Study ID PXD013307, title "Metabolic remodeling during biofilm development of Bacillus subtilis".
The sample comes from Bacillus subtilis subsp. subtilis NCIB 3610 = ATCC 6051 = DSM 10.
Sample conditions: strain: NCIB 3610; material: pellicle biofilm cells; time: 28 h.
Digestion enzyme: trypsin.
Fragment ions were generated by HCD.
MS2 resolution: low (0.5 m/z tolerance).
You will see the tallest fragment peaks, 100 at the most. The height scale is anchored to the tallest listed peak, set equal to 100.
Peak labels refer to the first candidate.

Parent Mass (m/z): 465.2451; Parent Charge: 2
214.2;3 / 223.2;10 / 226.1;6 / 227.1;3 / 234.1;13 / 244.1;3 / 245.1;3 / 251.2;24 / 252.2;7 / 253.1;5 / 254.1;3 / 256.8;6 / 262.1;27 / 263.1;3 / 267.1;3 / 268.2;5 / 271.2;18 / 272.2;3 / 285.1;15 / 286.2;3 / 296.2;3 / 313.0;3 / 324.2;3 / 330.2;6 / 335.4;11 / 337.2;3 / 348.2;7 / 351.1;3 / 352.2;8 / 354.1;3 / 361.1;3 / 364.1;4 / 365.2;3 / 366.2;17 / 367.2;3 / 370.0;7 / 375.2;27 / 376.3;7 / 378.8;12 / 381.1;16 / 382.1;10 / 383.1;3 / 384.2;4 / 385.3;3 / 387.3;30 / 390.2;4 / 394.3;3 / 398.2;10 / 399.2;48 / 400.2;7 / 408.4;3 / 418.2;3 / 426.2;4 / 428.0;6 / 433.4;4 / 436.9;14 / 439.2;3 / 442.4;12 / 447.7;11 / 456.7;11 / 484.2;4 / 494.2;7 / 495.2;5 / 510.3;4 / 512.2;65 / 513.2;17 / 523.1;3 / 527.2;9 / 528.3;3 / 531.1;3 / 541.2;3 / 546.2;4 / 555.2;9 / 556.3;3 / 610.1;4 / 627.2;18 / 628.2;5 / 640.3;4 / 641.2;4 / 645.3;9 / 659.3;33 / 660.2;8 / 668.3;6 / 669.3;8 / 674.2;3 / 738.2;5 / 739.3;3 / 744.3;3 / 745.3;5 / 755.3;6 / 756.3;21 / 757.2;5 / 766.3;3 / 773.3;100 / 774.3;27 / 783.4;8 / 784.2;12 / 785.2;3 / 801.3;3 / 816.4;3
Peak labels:
m/z 244.1: y2-H2O
m/z 262.1: y2
m/z 271.2: b3
m/z 375.2: y3
m/z 376.3: y3 isotope
m/z 387.3: y6++
m/z 418.2: b4
m/z 436.9: y7++
m/z 512.2: y4
m/z 513.2: y4 isotope
m/z 527.2: a5
m/z 555.2: b5
m/z 556.3: b5 isotope
m/z 659.3: y5
m/z 660.2: y5 isotope
m/z 668.3: b6
m/z 766.3: b7-NH3
m/z 773.3: y6
m/z 774.3: y6 isotope
m/z 783.4: b7
Candidate peptides:
- GVNFHLDK (prob. 0.99)
Mods: none
Formula: C42H64N12O12
Calculated mass: 928.4767 Da
Error: -1.1 ppm
Precursor neutral mass: 928.476 Da